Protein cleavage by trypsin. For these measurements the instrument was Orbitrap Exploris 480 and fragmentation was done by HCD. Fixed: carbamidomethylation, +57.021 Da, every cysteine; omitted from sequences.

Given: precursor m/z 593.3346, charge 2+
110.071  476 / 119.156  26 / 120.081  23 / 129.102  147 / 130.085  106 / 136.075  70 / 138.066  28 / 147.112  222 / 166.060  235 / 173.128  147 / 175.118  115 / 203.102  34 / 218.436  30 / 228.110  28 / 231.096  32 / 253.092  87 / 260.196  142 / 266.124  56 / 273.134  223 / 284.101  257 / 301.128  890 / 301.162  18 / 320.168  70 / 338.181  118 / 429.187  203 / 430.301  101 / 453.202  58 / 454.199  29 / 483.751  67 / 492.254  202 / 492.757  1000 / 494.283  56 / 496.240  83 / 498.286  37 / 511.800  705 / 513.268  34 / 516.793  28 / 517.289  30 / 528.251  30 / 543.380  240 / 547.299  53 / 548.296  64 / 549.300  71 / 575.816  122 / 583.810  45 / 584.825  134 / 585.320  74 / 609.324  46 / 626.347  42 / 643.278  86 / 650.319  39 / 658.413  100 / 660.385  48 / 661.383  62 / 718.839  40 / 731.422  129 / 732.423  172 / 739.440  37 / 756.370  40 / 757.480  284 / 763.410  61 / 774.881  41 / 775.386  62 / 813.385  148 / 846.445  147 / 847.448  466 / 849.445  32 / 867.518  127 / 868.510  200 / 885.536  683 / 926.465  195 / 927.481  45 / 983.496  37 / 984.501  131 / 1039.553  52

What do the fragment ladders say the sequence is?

For the precursor at m/z 593.3346 in charge state 2+, the neutral mass is 1184.655 Da.

The y-ion series, read from the C-terminus, with a start of 19.018 (water plus a proton):
y1 147.112: +128.094 = K
y2 260.196: +113.084 = L/I
y4 430.301: +170.105 = a gap that could be A + V, or G + L/I
y5 543.380: +113.079 = L/I
y6 658.413: +115.033 = D
y7 757.480: +99.067 = V
y8 885.536: +128.056 = Q
Whole peptide (MH+) minus the last y ion: 300.13 = a gap that could be H + Y, or N + W

For the b series, read from the N-terminus and start from a proton (1.007):
b2 301.128: +300.121 = a gap that could be H + Y, or N + W
b3 429.187: +128.059 = Q
b4 528.251: +99.064 = V
b5 643.278: +115.027 = D
b6 756.370: +113.092 = L/I
b7 813.385: +57.015 = G
b8 926.465: +113.080 = L/I
b9 1039.553: +113.088 = L/I
Taking water and the last b ion from MH+ leaves 128.10 = K

Sequence with mass gaps: <gap 300.121>QVDLGLLK. Mass does not tell L from I, so L stands for either.

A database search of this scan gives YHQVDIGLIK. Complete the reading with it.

300.121 Da is YH, whose residues add up to 300.122.
The peptide's calculated mass is 1184.655 Da.

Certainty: high, 99%
Peak assignments: 301.128 -> b2 | 511.800 -> y9^2+ | 885.536 -> y8 | 110.071 -> imm(H) | 757.480 -> y7 | 543.380 -> y5 | 273.134 -> a2 | 147.112 -> y1 | 429.187 -> b3 | 868.510 -> y8-NH3 | 926.465 -> b8 | 813.385 -> b7 | 129.102 -> y1-H2O | 260.196 -> y2 | 584.825 -> parent-NH3^2+ | 867.518 -> y8-H2O | 130.085 -> y1-NH3 | 430.301 -> y4 | 658.413 -> y6 | 643.278 -> b5 | 136.075 -> imm(Y) | 266.124 -> internal HQ | 1039.553 -> b9 | 756.370 -> b6 | 528.251 -> b4